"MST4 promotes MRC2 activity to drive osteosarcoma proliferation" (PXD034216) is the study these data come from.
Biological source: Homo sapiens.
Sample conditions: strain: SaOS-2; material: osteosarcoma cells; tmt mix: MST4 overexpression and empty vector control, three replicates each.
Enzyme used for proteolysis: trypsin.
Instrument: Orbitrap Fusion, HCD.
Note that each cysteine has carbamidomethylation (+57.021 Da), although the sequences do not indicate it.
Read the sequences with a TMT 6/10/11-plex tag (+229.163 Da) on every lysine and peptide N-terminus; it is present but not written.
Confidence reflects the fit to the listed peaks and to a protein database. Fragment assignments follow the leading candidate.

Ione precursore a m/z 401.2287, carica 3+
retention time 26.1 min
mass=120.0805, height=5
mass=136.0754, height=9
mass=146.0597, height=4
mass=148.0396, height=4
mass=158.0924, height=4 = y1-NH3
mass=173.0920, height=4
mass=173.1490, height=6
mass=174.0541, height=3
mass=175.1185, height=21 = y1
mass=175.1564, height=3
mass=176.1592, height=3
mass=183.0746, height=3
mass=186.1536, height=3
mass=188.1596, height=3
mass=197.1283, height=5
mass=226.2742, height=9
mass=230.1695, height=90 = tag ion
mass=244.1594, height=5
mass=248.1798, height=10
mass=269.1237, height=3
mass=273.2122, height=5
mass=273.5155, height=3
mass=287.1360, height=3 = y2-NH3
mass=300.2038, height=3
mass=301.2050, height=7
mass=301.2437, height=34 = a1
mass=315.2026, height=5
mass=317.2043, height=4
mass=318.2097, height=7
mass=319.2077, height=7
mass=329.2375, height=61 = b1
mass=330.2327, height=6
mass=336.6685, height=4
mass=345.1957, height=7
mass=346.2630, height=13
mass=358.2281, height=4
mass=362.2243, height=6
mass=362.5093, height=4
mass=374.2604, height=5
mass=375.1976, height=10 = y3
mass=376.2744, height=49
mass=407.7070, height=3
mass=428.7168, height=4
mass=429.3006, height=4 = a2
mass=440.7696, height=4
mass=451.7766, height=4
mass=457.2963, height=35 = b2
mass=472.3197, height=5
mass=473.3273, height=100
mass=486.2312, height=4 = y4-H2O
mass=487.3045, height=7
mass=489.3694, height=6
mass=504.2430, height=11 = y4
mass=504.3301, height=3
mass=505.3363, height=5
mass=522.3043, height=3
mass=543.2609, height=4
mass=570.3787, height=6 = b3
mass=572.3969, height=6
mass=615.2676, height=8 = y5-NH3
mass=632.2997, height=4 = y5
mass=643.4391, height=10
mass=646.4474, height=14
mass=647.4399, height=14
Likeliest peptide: VQLQEAER
ID confidence: almost certain
Mods: only the fixed ones
Monoisotopic mass: 1200.6665 Da
Error: -1.9 ppm
Share of listed intensity explained: 42%
Cleavages seen: 6 of 7
Protein's organism: Homo sapiens